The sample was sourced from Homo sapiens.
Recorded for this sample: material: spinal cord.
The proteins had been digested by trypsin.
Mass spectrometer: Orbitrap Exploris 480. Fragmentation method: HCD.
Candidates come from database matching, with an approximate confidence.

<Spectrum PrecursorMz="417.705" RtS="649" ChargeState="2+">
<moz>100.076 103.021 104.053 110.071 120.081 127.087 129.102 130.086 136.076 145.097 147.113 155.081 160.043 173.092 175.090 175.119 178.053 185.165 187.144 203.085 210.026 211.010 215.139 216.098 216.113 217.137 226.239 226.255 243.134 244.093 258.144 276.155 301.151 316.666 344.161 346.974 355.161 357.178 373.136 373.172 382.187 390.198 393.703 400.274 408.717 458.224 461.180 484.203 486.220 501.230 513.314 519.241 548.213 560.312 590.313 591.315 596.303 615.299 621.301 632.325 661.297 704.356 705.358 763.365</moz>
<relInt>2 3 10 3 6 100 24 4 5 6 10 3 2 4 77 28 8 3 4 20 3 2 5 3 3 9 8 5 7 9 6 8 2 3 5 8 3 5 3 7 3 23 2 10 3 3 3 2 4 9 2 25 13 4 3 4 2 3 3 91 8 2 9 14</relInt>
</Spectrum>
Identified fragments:
| m/z | ion |
|---|---|
| 147.113 | y1 |
| 276.155 | y2 |
| 390.198 | y3 |
| 519.241 | y4 |
| 632.325 | y5 |
| 316.666 | y5++ |
| 763.365 | y6 |
| 382.187 | y6++ |
| 203.085 | b2 |
| 129.102 | y1-H2O |
| 130.086 | y1-NH3 |
| 258.144 | y2-H2O |
| 373.172 | y3-NH3 |
| 501.230 | y4-H2O |
| 615.299 | y5-NH3 |
| 175.090 | a2 |
| 215.139 | int(LE-CO) |
| 216.098 | int(EN-CO) |
| 243.134 | int(LE) |
| 244.093 | int(EN) |
| 357.178 | int(LEN) |
| 373.136 | int(ENE) |
| 486.220 | int(LENE) |
| 104.053 | immonium M |
Peptide call: AMLENEK [0.99]
PTMs: none | Formula: C34H59N9O13S | Organism: Homo sapiens | Observed mass: 833.395 Da | Residues the ladder does not order: none